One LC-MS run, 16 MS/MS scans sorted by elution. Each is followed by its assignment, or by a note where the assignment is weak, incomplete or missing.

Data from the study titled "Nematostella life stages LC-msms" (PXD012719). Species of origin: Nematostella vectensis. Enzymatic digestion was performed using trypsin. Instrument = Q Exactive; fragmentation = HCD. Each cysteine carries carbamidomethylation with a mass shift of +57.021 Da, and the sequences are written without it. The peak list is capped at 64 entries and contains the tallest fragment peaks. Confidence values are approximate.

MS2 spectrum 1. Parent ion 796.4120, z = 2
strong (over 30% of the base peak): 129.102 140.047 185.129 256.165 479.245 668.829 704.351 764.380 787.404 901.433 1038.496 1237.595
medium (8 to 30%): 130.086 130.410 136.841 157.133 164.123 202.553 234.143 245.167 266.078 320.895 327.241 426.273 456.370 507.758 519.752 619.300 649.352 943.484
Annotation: 256.165 = b_3, 1038.496 = y_10, 787.404 = prec-H2O^2, 185.129 = b_2, 901.433 = y_9, 704.351 = y_14^2, 1237.595 = y_12, 479.245 = y_5, 129.102 = y_1-H2O, 764.380 = y_8, 668.829 = y_13^2, 943.484 = b_9, 619.300 = y_12^2, 157.133 = a_2, 519.752 = y_10^2, 130.086 = y_1-NH3, 649.352 = y_7, 426.273 = b_5, 234.143 = y_2, 507.758 = b_10^2
Peptide: ALAVAQHHDAVSGTSK - 99%
Elemental formula: C67H110N22O23
Protein match: Alpha-mannosidase (NEMVEDRAFT_v1g244860, A7SFA1)
Residues: 409-424

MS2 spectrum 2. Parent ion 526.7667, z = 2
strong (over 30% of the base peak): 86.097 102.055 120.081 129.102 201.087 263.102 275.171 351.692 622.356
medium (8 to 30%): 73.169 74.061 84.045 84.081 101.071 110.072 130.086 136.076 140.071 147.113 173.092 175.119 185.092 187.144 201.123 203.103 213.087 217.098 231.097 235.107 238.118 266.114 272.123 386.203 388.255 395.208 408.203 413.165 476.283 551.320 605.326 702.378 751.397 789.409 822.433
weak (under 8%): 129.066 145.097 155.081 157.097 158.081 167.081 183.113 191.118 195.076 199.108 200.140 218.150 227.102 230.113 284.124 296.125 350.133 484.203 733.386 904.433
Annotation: 86.097 = imm(L/I), 129.102 = y_1-H2O, 622.356 = y_6, 275.171 = y_3, 102.055 = a_1, 136.076 = imm(Y), 147.113 = y_1, 84.045 = imm(E-H2O), 84.081 = imm(K-NH3), 213.087 = b_2-H2O, 551.320 = y_5, 388.255 = y_4, 751.397 = y_7, 822.433 = y_8, 130.086 = y_1-NH3, 203.103 = a_2, 605.326 = y_6-NH3, 74.061 = imm(T), 413.165 = b_4-H2O, 201.123 = y_2-NH3, 272.123 = int AEA, 231.097 = b_2, 733.386 = y_7-H2O, 284.124 = b_3-H2O, 218.150 = y_2, 484.203 = b_5-H2O, 200.140 = y_2-H2O
Peptide: ETAEAYLGAK - 99%
Elemental formula: C46H73N11O17
Protein match: Uncharacterized protein (NEMVEDRAFT_v1g189485, A7SG65)
Residues: 129-138

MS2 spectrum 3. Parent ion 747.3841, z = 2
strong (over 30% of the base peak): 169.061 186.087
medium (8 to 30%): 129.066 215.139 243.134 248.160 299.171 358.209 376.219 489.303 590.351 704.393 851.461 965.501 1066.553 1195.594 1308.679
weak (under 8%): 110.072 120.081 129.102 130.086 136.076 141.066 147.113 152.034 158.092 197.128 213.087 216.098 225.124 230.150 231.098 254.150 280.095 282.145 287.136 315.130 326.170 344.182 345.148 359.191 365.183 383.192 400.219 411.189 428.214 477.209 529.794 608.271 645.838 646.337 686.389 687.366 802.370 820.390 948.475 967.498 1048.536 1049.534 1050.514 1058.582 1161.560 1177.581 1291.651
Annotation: 186.087 = b_2, 169.061 = b_2-NH3, 1066.553 = y_9, 299.171 = b_3, 248.160 = y_2, 1195.594 = y_10, 704.393 = y_6, 965.501 = y_8, 851.461 = y_7, 243.134 = int LE, 376.219 = y_3, 215.139 = int TL, 590.351 = y_5, 1308.679 = y_11, 358.209 = y_3-H2O, 489.303 = y_4, 129.102 = y_1-H2O, 359.191 = y_3-NH3, 147.113 = y_1, 216.098 = int TN, 1049.534 = y_9-NH3, 1177.581 = y_10-H2O, 130.086 = y_1-NH3, 428.214 = b_4, 197.128 = int TL-H2O, 213.087 = int ET-H2O, 344.182 = int LET, 400.219 = a_4, 230.150 = y_2-H2O, 158.092 = a_2, 411.189 = b_4-NH3, 282.145 = b_3-NH3, 646.337 = y_11-H2O^2 isotope, 687.366 = y_6-NH3, 120.081 = imm(F), 948.475 = y_8-NH3, 477.209 = int TNFN, 225.124 = int LE-H2O, 645.838 = y_11-H2O^2, 1291.651 = y_11-NH3, 1048.536 = y_9-H2O, 686.389 = y_6-H2O, 326.170 = int LET-H2O, 231.098 = int ET
Peptide: GQLETNFNTLQTK - 99%
Elemental formula: C64H104N18O23

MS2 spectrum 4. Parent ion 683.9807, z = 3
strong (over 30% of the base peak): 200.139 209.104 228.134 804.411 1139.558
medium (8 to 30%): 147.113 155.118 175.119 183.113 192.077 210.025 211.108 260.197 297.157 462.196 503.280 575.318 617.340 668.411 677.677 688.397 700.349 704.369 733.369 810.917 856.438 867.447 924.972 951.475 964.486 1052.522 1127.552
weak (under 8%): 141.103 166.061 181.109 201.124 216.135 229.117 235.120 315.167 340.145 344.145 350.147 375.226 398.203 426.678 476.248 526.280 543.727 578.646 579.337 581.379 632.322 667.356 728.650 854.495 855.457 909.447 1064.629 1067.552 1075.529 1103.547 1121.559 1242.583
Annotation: 209.104 = b_2, 964.486 = y_8, 462.196 = b_8^2, 175.119 = y_1, 867.447 = y_7, 617.340 = y_5, 704.369 = y_6, 1127.552 = y_9, 350.147 = int PHD, 340.145 = b_3, 1242.583 = y_10, 181.109 = a_2, 543.727 = b_9^2
Peptide: AHMSFPHDYPYSPPTFR - 99%
Elemental formula: C96H128N24O25S
Protein match: UBC core domain-containing protein (NEMVEDRAFT_v1g194815, A7SYN0)
Residues: 60-76

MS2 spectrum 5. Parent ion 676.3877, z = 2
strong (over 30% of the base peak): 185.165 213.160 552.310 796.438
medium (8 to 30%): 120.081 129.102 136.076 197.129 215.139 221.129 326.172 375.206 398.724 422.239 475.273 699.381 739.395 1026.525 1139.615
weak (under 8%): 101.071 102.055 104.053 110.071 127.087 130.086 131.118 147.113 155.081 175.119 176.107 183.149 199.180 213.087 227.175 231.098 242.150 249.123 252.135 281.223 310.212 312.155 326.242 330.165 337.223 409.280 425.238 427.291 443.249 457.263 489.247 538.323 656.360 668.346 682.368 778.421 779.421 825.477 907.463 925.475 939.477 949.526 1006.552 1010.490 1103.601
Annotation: 796.438 = y_7, 213.160 = b_2, 185.165 = a_2, 1026.525 = y_9, 215.139 = int LT, 129.102 = y_1-H2O, 398.724 = y_7^2, 197.129 = int LT-H2O, 375.206 = y_3, 422.239 = int PPLN, 1139.615 = y_10, 699.381 = y_6, 147.113 = y_1, 925.475 = y_8, 326.242 = b_3, 489.247 = y_4, 427.291 = b_4, 409.280 = b_4-H2O, 130.086 = y_1-NH3, 538.323 = b_5-H2O, 231.098 = int TE, 102.055 = imm(E), 907.463 = y_8-H2O, 199.180 = int LL-CO, 779.421 = y_7-NH3, 227.175 = int LL, 457.263 = int LLTE, 104.053 = imm(M), 682.368 = y_6-NH3, 213.087 = int TE-H2O
Peptide: VLLTEPPLNPMK - 99%
Elemental formula: C62H106N14O17S
Protein match: Uncharacterized protein (NEMVEDRAFT_v1g186733, A7S7W1)
Residues: 107-118

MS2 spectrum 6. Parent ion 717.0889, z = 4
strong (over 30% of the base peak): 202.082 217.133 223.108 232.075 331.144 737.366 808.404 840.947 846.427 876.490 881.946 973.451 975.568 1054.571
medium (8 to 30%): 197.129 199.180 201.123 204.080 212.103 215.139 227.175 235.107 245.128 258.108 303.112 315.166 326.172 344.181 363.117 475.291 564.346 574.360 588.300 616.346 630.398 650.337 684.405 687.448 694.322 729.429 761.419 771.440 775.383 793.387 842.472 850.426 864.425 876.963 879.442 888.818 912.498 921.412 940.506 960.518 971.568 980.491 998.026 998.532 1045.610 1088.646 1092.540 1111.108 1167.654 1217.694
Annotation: 808.404 = y_8, 737.366 = y_7, 980.491 = y_10, 879.442 = y_9, 864.425 = b_7, 650.337 = y_6, 1092.540 = b_9, 793.387 = b_6, 775.383 = b_6-H2O, 694.322 = b_5
Peptide: EKLCYVALDFEQEMETAASSSSLEK - 50%; or EKLCYVALDFEQEMQTAASSSSLEK isolated at M+1 - 40%

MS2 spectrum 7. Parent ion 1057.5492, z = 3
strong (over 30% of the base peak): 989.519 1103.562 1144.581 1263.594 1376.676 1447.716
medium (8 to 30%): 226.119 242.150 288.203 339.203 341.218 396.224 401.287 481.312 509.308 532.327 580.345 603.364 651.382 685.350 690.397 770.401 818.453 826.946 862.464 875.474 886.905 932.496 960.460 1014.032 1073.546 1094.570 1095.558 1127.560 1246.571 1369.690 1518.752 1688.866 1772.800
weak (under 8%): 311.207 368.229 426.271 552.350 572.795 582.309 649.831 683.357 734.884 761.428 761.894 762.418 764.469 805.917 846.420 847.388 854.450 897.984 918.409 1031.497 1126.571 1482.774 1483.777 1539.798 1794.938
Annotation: 1144.581 = b_10, 1263.594 = y_13, 1103.562 = y_12, 989.519 = y_11, 1376.676 = y_14, 1447.716 = y_15, 1073.546 = b_9, 226.119 = int APG, 770.401 = b_15^2, 242.150 = int GAL, 690.397 = y_6, 1518.752 = y_16, 396.224 = int NLAP, 932.496 = y_10, 288.203 = y_2, 875.474 = y_9, 1014.032 = y_22^2, 818.453 = y_8, 1246.571 = y_13-NH3, 401.287 = y_3, 960.460 = b_8, 339.203 = int LAPG, 532.327 = y_4, 509.308 = int PGALGL, 685.350 = b_13^2, 862.464 = b_17^2, 1127.560 = b_10-NH3, 1688.866 = y_18, 826.946 = b_16^2, 1369.690 = b_13, 603.364 = y_5, 761.428 = y_7, 1126.571 = b_10-H2O, 582.309 = b_5, 761.894 = b_15-NH3^2, 1483.777 = b_14 isotope, 1482.774 = b_14, 1539.798 = b_15, 897.984 = b_18^2, 649.831 = b_12^2, 683.357 = b_6, 846.420 = b_7, 572.795 = b_10^2
Peptide: LISHMTYNLAPGALGLAAICNGGGGASAMILR - 99%
Elemental formula: C137H228N40O40S3
Protein match: acetyl-CoA C-acetyltransferase (NEMVEDRAFT_v1g239738, A7RPB4)
Residues: 358-389

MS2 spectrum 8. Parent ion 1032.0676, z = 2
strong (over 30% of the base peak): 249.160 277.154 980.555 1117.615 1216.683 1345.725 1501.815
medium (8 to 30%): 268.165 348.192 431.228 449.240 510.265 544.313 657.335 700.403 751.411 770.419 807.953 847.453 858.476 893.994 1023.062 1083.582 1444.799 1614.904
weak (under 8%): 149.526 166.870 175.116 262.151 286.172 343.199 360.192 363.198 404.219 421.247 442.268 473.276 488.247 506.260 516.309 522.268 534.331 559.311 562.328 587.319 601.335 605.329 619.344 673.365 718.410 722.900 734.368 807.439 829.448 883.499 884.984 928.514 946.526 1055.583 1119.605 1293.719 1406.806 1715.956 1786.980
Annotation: 980.555 = y_8, 1117.615 = y_9, 1501.815 = y_13, 1345.725 = y_11, 1216.683 = y_10, 249.160 = a_2, 277.154 = b_2, 431.228 = b_4-H2O, 657.335 = y_5, 893.994 = y_16^2, 1083.582 = b_10, 858.476 = y_15^2, 449.240 = b_4, 1614.904 = y_14, 751.411 = y_13^2, 1444.799 = y_12, 348.192 = b_3, 807.953 = y_14^2, 510.265 = y_4, 544.313 = b_5-H2O, 1023.062 = prec-H2O^2, 847.453 = b_8, 770.419 = y_6, 700.403 = b_7-H2O, 601.335 = b_6-H2O, 1786.980 = y_16, 619.344 = b_6, 1715.956 = y_15, 829.448 = b_8-H2O, 718.410 = b_7, 1406.806 = b_13, 928.514 = b_9-H2O, 1055.583 = a_10, 534.331 = a_5, 363.198 = y_3, 559.311 = y_9^2, 946.526 = b_9, 883.499 = y_7, 421.247 = a_4, 1293.719 = b_12, 722.900 = y_12^2, 673.365 = y_11^2, 262.151 = y_2, 562.328 = b_5, 884.984 = y_16-H2O^2, 343.199 = int ATLG
Peptide: YIATLGVEVHPLIFFTSR - 99%
Elemental formula: C99H151N23O25
Protein match: GTP-binding nuclear protein (NEMVEDRAFT_v1g170199, A7SG05)
Residues: 39-56

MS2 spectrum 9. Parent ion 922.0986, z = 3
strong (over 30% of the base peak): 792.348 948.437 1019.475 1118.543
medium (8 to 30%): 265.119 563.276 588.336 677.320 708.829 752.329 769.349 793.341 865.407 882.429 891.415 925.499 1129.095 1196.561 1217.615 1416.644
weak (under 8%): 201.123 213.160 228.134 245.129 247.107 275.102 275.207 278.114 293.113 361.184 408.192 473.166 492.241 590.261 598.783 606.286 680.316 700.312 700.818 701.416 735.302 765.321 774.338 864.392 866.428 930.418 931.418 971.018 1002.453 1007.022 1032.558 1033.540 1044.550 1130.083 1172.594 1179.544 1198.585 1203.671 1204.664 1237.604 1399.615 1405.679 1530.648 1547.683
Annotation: 948.437 = y_9, 1019.475 = y_10, 1118.543 = y_11, 792.348 = y_7, 677.320 = y_6, 891.415 = y_8, 1416.644 = b_13, 265.119 = b_2, 769.349 = b_6, 1217.615 = y_12, 1196.561 = b_11, 882.429 = b_7, 865.407 = b_7-NH3, 563.276 = y_5, 752.329 = b_6-NH3, 247.107 = b_2-H2O, 361.184 = y_3, 1547.683 = b_14, 228.134 = int NL, 1405.679 = y_14, 931.418 = y_9-NH3, 1179.544 = b_11-NH3, 1002.453 = y_10-NH3, 930.418 = y_9-H2O, 606.286 = b_5, 1399.615 = b_13-NH3, 278.114 = int NY, 774.338 = y_7-H2O, 492.241 = b_4, 1530.648 = b_14-NH3
Peptide: YTNLNYIGEGAYGMVVAGVDNTTGER - 99%
Elemental formula: C119H182N32O42S
Protein match: Mitogen-activated protein kinase (NEMVEDRAFT_v1g116697, A7SFQ0)
Residues: 21-46

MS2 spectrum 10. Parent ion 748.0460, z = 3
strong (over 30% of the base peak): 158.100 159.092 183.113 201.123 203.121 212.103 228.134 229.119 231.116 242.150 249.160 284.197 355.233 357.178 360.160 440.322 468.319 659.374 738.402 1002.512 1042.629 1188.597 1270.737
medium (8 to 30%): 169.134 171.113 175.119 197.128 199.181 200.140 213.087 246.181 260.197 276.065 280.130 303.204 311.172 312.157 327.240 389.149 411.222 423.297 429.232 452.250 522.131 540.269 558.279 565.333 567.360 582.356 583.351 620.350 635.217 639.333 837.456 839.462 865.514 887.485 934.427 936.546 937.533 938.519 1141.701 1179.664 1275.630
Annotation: 659.374 = y_7, 228.134 = int IGG, 159.092 = imm(W), 1002.512 = y_10, 357.178 = int GGLE, 1188.597 = y_11, 540.269 = b_5-H2O, 639.333 = b_6-H2O, 411.222 = b_4-H2O, 887.485 = y_9, 246.181 = y_2, 312.157 = b_3-H2O, 558.279 = b_5, 1275.630 = y_12, 303.204 = y_3, 213.087 = b_2-H2O, 311.172 = int VPN, 429.232 = b_4, 389.149 = int SWD
Peptide: ETVVEVPNVSWDDIGGLEGVK - 90%
Elemental formula: C99H156N24O35
Protein match: vesicle-fusing ATPase (NEMVEDRAFT_v1g190325, A7SJ61)
Residues: 461-481

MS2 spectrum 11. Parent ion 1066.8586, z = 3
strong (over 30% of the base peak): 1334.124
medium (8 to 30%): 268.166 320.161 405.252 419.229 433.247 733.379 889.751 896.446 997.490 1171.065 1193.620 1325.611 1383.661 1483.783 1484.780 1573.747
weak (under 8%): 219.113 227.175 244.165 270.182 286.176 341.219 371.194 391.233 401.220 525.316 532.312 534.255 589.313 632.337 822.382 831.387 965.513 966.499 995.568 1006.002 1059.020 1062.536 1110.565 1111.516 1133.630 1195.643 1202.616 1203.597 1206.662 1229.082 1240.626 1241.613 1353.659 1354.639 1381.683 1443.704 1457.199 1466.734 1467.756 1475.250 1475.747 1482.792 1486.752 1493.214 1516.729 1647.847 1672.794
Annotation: 1334.124 = y_23^2, 997.490 = y_17-NH3^2, 1171.065 = y_20^2, 320.161 = int TAF, 1325.611 = y_23-NH3^2, 268.166 = b_3-H2O, 419.229 = int TAFV, 405.252 = a_4, 433.247 = b_4, 1383.661 = y_24^2, 286.176 = b_3, 1133.630 = y_10, 1457.199 = y_25^2, 227.175 = int LI, 219.113 = int AF, 1006.002 = y_17^2, 1062.536 = y_18^2, 532.312 = b_5
Peptide: ITAFVPNDGCLNYIEENDEVLISGFGRR - 90%
Elemental formula: C140H216N38O46S
Protein match: Small ribosomal subunit protein uS12 (NEMVEDRAFT_v1g177191, A7RFJ1)
Residues: 81-108

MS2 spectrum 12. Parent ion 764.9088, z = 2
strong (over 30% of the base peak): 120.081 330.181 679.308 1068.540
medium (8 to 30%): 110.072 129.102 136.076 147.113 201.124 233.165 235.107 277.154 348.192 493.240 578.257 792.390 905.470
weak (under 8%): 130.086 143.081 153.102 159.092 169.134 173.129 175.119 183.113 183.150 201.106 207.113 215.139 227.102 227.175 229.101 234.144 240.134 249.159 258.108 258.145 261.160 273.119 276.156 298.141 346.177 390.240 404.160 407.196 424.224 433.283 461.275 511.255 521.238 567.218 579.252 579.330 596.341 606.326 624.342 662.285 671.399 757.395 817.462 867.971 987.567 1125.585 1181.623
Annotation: 120.081 = imm(F), 330.181 = b_3-H2O, 679.308 = y_6, 1068.540 = y_9, 792.390 = y_7, 129.102 = y_1-H2O, 905.470 = y_8, 348.192 = b_3, 136.076 = imm(Y), 578.257 = y_5, 233.165 = int FL-CO, 277.154 = int LY, 201.124 = b_2, 235.107 = int SF, 147.113 = y_1, 249.159 = int LY-CO, 261.160 = int FL, 173.129 = a_2, 606.326 = b_5-H2O, 424.224 = int FLY, 624.342 = b_5, 433.283 = a_4, 407.196 = y_3, 273.119 = int TGN, 258.145 = y_2-H2O, 521.238 = y_4, 130.086 = y_1-NH3, 183.113 = b_2-H2O, 1181.623 = y_10, 390.240 = int LYL, 461.275 = b_4, 276.156 = y_2, 511.255 = int SFLY, 215.139 = int IT, 662.285 = y_6-NH3, 227.175 = int LI, 404.160 = int TGNM, 207.113 = int SF-CO, 596.341 = a_5
Peptide: LSFLYLITGNMEK - 99%
Elemental formula: C71H113N15O20S

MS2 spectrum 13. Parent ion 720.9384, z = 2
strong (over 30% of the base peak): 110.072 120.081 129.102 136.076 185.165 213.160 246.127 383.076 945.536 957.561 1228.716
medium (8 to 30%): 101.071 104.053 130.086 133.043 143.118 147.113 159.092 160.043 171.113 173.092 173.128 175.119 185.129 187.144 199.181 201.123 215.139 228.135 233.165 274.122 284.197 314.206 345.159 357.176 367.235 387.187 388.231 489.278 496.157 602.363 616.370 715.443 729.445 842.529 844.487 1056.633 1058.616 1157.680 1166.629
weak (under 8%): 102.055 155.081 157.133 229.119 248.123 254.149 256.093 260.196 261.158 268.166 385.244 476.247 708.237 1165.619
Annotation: 185.165 = a_2, 213.160 = b_2, 129.102 = y_1-H2O, 957.561 = y_8, 1228.716 = y_11, 284.197 = b_3, 1157.680 = y_10, 147.113 = y_1, 1056.633 = y_9, 367.235 = b_4-H2O, 616.370 = y_5, 842.529 = y_7, 729.445 = y_6, 357.176 = int INE, 387.187 = int ATVD, 130.086 = y_1-NH3, 385.244 = b_4, 102.055 = imm(E), 260.196 = y_2
Peptide: VIATVDLINEILK - 99%
Elemental formula: C66H117N15O20
Protein match: Nucleoporin NUP188 (NEMVEDRAFT_v1g242522, A7S363)

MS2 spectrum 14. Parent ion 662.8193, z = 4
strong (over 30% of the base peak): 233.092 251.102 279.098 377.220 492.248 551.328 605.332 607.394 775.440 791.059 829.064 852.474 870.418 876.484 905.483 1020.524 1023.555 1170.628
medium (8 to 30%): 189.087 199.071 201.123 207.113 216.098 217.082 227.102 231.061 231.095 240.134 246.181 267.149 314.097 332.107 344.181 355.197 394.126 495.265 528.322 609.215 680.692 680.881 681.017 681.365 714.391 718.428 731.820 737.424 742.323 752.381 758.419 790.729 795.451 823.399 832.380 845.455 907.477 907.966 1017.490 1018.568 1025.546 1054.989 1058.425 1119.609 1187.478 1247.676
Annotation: 876.484 = y_8, 775.440 = y_7, 1023.555 = y_9, 605.332 = y_5, 251.102 = a_2, 829.064 = y_21^3, 279.098 = b_2, 1020.524 = y_17^2, 1170.628 = y_10, 377.220 = y_3, 791.059 = y_20^3 isotope, 492.248 = y_4, 231.061 = int DD, 790.729 = y_20^3, 907.477 = y_15^2, 217.082 = int DT, 752.381 = y_19^3, 680.692 = y_17^3, 742.323 = int PEKEEE, 758.419 = y_7-NH3, 246.181 = y_2, 189.087 = int DT-CO, 227.102 = int PE, 216.098 = int TN, 332.107 = int DDT, 394.126 = b_3, 355.197 = int PEK, 314.097 = int DDT-H2O, 718.428 = y_6, 714.391 = y_12^2, 609.215 = b_5, 199.071 = int DT-H2O
Peptide: YDDTNPEKEEEKFFTGILDMVK - 99%
Elemental formula: C118H178N26O41S
Protein match: Probable glutamine--tRNA ligase (NEMVEDRAFT_v1g167786, A7S8N2)
Residues: 302-323

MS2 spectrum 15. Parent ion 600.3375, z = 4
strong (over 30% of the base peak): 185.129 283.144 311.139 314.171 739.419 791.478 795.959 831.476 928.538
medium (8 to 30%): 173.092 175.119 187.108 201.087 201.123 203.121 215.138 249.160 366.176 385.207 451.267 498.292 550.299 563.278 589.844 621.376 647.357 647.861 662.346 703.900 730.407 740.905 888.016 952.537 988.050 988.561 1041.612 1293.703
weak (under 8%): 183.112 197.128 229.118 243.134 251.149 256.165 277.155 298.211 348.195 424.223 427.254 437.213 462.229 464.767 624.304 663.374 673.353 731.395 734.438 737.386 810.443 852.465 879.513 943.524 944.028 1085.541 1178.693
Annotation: 283.144 = a_2, 739.419 = y_13^2, 831.476 = y_15^2, 928.538 = y_8, 795.959 = y_14^2, 314.171 = int LAE, 791.478 = y_7, 311.139 = b_2, 185.129 = int LA, 703.900 = y_12^2, 888.016 = y_16^2, 201.087 = int AE, 589.844 = y_10^2, 621.376 = y_5, 249.160 = int YL-CO, 1041.612 = y_9, 988.561 = y_18^2 isotope, 952.537 = y_17^2, 647.861 = y_11^2 isotope, 201.123 = int LD-CO, 175.119 = y_1, 451.267 = y_3, 215.138 = int EL-CO, 647.357 = y_11^2, 385.207 = int AELA, 988.050 = y_18^2, 1293.703 = y_11, 730.407 = y_13-H2O^2, 173.092 = int AE-CO, 366.176 = int LDH, 251.149 = int HL, 624.304 = b_5, 879.513 = y_16-NH3^2, 944.028 = y_17-NH3^2, 437.213 = int ALDH, 737.386 = b_6, 229.118 = int LD, 427.254 = int LAEL, 464.767 = y_8^2, 348.195 = int YLA, 256.165 = int ALA, 277.155 = int YL, 298.211 = int LAL, 243.134 = int EL, 424.223 = b_3
Peptide: FYLAELALALDHLHGLGIIYR - 99%
Elemental formula: C115H176N28O28
Protein match: non-specific serine/threonine protein kinase (NEMVEDRAFT_v1g135493, A7SWM6)
Residues: 113-133

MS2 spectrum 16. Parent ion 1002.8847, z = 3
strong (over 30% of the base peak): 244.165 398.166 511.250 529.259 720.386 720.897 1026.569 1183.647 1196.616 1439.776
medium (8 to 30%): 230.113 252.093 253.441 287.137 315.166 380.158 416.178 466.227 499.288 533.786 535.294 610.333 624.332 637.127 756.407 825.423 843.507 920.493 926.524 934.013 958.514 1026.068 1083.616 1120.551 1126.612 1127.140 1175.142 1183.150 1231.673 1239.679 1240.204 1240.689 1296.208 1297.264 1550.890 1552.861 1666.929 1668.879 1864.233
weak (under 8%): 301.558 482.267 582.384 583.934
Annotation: 1439.776 = y_14, 511.250 = b_5-H2O, 720.386 = y_14^2, 244.165 = y_2, 398.166 = b_4-H2O, 529.259 = b_5, 624.332 = b_6-H2O, 934.013 = y_18^2, 230.113 = int TQ, 1183.150 = y_23^2, 958.514 = y_9, 1239.679 = y_24^2, 416.178 = b_4, 1666.929 = y_16, 315.166 = int INS, 1552.861 = y_15, 825.423 = b_8-H2O, 1026.068 = y_20^2, 843.507 = y_8, 287.137 = int GTQ
Peptide: EGTQLINSILASLNLPAAIEDLSGDKVPK - 90%
Elemental formula: C132H224N34O45
Protein match: BRO1 domain-containing protein (NEMVEDRAFT_v1g181204, A7RRP2)
Residues: 387-415